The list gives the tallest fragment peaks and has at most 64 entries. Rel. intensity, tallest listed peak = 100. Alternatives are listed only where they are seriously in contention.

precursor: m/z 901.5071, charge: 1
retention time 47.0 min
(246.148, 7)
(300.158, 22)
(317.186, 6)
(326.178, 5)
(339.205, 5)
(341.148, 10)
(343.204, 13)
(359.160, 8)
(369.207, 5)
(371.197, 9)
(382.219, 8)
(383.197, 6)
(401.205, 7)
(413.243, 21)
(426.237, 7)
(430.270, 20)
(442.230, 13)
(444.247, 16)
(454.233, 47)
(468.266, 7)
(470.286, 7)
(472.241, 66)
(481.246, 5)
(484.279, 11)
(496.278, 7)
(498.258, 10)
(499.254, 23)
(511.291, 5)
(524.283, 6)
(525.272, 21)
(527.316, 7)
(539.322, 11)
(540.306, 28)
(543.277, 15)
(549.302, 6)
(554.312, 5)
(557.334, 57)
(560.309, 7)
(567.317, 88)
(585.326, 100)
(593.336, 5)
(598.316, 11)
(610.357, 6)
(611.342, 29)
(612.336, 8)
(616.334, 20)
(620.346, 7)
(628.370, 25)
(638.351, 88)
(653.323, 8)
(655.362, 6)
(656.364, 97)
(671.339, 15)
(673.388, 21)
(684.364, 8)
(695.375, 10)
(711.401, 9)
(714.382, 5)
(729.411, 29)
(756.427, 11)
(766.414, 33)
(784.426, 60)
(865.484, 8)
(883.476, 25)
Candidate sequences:
  ATIGELAQV (85%)
Mods: none | Molecular formula: C39H68N10O14 | Precursor mass error: +9.1 ppm | Explained intensity: 71% | Cleavages seen: 7 of 8 | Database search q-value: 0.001 | Neutral mass: 900.500 Da
Annotation: 246.148 y2; 300.158 int IGE; 317.186 y3; 343.204 b4; 371.197 int GELA; 401.205 int TIGE; 413.243 y4-NH3; 430.270 y4; 442.230 int ELAQ; 444.247 a5; 454.233 b5-H2O; 472.241 b5; 557.334 a6; 567.317 b6-H2O; 585.326 b6; 598.316 y6-H2O; 616.334 y6; 628.370 a7; 638.351 b7-H2O; 656.364 b7; 711.401 y7-H2O; 729.411 y7; 756.427 a8; 766.414 b8-H2O; 784.426 b8; 883.476 precursor-H2O

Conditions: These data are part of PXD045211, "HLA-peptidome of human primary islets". Sample: Homo sapiens. Sample conditions: material: pancreatic islets; clinical group: non-diabetic donor; treatment: none (untreated); extract: HLA class I-bound peptides (W6/32 immunoprecipitation). No protease was added before measurement. The mass spectrometer used for acquisition was timsTOF SCP.